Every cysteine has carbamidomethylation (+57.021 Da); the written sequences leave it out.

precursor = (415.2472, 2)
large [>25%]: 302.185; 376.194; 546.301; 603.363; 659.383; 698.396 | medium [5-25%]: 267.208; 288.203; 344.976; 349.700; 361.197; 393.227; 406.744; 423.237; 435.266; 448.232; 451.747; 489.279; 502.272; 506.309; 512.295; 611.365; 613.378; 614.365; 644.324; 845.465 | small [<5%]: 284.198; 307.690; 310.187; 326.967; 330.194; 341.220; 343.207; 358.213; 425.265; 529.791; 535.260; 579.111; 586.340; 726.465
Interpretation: GILGLGSGR (prob. 0.95)
Theoretical neutral mass: 828.4818 Da
Bond coverage: 4 of 8
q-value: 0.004
Marked peaks: 284.198 b3 | 330.194 y7 2+ | 341.220 b4 | 376.194 y4 | 489.279 y5 | 546.301 y6 | 659.383 y7
Another precursor seems to contribute: AGLTGFSVSHLR/3 at m/z 415.56, with 288.203 y2 | 425.265 y3 | 512.295 y4 | 611.365 y5 | 698.396 y6 | 845.465 y7

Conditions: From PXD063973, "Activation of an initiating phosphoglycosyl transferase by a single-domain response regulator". Sample origin: Myxococcus xanthus DK 1622. Proteins were cut into peptides with trypsin. Acquisition: HCD on Orbitrap Exploris 480.